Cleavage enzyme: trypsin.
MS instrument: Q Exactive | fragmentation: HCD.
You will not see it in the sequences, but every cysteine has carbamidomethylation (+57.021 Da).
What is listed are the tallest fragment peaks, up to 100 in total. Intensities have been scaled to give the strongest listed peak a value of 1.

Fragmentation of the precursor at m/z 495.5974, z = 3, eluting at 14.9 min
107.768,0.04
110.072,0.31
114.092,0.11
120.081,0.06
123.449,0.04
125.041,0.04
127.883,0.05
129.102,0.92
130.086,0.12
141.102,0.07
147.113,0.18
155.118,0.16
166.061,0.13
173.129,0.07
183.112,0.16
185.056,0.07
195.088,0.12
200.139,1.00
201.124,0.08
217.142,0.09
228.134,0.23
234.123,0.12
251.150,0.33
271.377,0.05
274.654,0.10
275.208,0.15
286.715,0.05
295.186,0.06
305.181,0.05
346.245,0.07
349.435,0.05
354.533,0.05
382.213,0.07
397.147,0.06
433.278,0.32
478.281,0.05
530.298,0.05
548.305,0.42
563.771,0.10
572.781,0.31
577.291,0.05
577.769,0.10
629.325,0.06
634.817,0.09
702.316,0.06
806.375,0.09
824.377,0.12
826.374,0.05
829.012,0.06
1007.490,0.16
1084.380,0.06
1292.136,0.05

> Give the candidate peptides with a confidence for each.
NIIHGSDSLDSAKK 90%

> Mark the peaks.
Imm-H (110.072), y_1-H2O (129.102), y_1-NH3 (130.086), y_1 (147.113), internal SL-CO (173.129), internal SL-H2O (183.112), internal HG (195.088), a_2 (200.139), internal SL (201.124), y_4^2 (217.142), b_2 (228.134), internal IH (251.150), y_5^2 (274.654), y_2 (275.208), y_3 (346.245), internal HGSD (397.147), y_4 (433.278), b_4 (478.281), y_5-H2O (530.298), y_5 (548.305), y_11-H2O^2 (563.771), y_11^2 (572.781), y_12^2 (629.325), b_8-H2O (806.375), b_8 (824.377), y_10 (1007.490)

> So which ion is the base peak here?
m/z 200.139 is a_2: the first 2 residues (NI), charge 1+, minus CO.

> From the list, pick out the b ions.
b2, b4 and b8.

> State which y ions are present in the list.
y1, y2, y3, y4, y5, y10, y11 and y12.